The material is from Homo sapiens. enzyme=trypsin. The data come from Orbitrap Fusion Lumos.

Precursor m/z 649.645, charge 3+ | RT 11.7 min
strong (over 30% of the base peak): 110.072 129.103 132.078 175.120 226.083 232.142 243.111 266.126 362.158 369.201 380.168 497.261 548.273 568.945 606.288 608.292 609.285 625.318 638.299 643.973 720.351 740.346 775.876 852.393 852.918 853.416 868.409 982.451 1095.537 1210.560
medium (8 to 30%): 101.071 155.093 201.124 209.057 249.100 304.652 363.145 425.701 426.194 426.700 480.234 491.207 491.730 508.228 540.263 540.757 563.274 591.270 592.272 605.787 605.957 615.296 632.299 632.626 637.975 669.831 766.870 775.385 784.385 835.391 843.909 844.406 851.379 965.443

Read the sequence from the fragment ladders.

Charge 3+ and m/z 649.645 put the neutral mass of the precursor at 1945.913 Da.

With water plus a proton (19.018) as the starting point, the y ladder from the C-terminus reads:
y1 175.120: +156.102 = R
y2 232.142: +57.022 = G
y3 369.201: +137.059 = H
y4 497.261: +128.060 = Q
y5 625.318: +128.057 = Q
y6 740.346: +115.028 = D
y7 868.409: +128.063 = Q
y8 982.451: +114.042 = N
y9 1095.537: +113.086 = L/I
y10 1210.560: +115.023 = possibly D
Remainder from the last y ion to MH+: 736.36 = an unresolved gap

b ions, from the N-terminus, starting at a proton (1.007):
b2 243.111: +242.104 = maybe N + Q; order not shown
b3 380.168: +137.057 = H
b4 508.228: +128.060 = Q
b5 609.285: +101.057 = T
b7 852.393: +243.108 = maybe D + K, or G + W; order not shown

From b 609.285, y 1210.560 and the neutral mass: 128.08 = K

Combined: {242.104}HQTK{115.023}LNQDQQHGR. These steps give only the mass of each gap. I and L are not distinguished.

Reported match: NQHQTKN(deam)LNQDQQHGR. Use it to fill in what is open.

242.104 = NQ (calculated 242.102)
115.023 = N(deam) (calculated 115.027)
The whole peptide comes to 1945.910 Da, against 1945.913 measured.

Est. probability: 99%
Explained peaks:
| m/z | ion |
|---|---|
| 101.071 | imm(Q) |
| 110.072 | imm(H) |
| 175.120 | y1 |
| 226.083 | b2-NH3 |
| 232.142 | y2 |
| 243.111 | b2 |
| 266.126 | internal-QH |
| 304.652 | y5-NH3²⁺ |
| 362.158 | b3-H2O |
| 363.145 | b3-NH3 |
| 369.201 | y3 |
| 380.168 | b3 |
| 425.701 | y7-H2O²⁺ |
| 426.194 | y7-NH3²⁺ |
| 426.700 | b7²⁺ |
| 480.234 | y4-NH3 |
| 491.207 | b4-NH3 |
| 491.730 | y8²⁺ |
| 497.261 | y4 |
| 508.228 | b4 |
| 540.263 | b9²⁺ |
| 548.273 | y9²⁺ |
| 568.945 | y14³⁺ |
| 591.270 | b5-H2O |
| 605.787 | y10²⁺ |
| 608.292 | y5-NH3 |
| 609.285 | b5 |
| 625.318 | y5 |
| 643.973 | precursor-NH3³⁺ |
| 669.831 | y11²⁺ |
| 720.351 | y12²⁺ |
| 740.346 | y6 |
| 775.385 | y13-H2O²⁺ |
| 775.876 | y13-NH3²⁺ |
| 784.385 | y13²⁺ |
| 843.909 | y14-H2O²⁺ |
| 844.406 | y14-NH3²⁺ |
| 851.379 | y7-NH3 |
| 852.393 | b7 |
| 852.918 | y14²⁺ |
| 853.416 | y14²⁺ 13C |
| 868.409 | y7 |
| 982.451 | y8 |
| 1095.537 | y9 |
| 1210.560 | y10 |